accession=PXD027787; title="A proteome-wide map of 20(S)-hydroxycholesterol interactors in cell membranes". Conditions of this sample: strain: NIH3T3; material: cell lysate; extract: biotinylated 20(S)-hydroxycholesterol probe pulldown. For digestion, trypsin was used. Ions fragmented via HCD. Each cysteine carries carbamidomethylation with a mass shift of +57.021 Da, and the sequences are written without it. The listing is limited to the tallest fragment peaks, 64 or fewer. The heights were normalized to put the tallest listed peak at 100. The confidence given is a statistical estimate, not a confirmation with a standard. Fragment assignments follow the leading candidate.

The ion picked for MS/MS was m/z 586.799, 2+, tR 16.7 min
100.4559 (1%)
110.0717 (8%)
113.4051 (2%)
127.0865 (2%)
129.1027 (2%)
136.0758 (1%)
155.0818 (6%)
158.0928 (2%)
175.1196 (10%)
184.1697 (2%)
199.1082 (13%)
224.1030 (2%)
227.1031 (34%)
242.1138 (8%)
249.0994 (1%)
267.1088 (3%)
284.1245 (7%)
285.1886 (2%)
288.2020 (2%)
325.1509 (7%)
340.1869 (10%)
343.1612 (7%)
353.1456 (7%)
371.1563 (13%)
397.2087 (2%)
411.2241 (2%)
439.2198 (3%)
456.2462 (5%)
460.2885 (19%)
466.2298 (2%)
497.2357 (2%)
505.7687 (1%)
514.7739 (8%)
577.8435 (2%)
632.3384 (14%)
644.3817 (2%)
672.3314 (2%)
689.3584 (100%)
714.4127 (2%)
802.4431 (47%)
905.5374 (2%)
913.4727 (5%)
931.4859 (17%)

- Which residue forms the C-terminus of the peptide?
  Arginine, written R.

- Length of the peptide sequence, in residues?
  The peptide is 12 residues long.

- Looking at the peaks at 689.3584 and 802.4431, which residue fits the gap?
  Taking the difference yields 113.0847, in agreement with leucine or isoleucine (L/I), residue mass 113.0841.

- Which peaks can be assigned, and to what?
  689.3584 -> y7; 802.4431 -> y8; 227.1031 -> int(PE); 460.2885 -> y4; 931.4859 -> y9; 632.3384 -> y6; 371.1563 -> b4; 199.1082 -> int(PE-CO); 175.1196 -> y1; 340.1869 -> int(PEL); 242.1138 -> b3; 514.7739 -> y10++; 284.1245 -> int(GPE); 343.1612 -> a4; 353.1456 -> b4-H2O; 155.0818 -> int(GP); 913.4727 -> y9-H2O; 288.2020 -> y2; 224.1030 -> b3-H2O; 466.2298 -> b5-H2O; 127.0865 -> int(GP-CO); 397.2087 -> int(GPEL); 672.3314 -> y7-NH3; 158.0928 -> y1-NH3; 505.7687 -> y10-H2O++

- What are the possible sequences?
  SGPELGGDATIR, confident

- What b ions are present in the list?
  b3 and b4.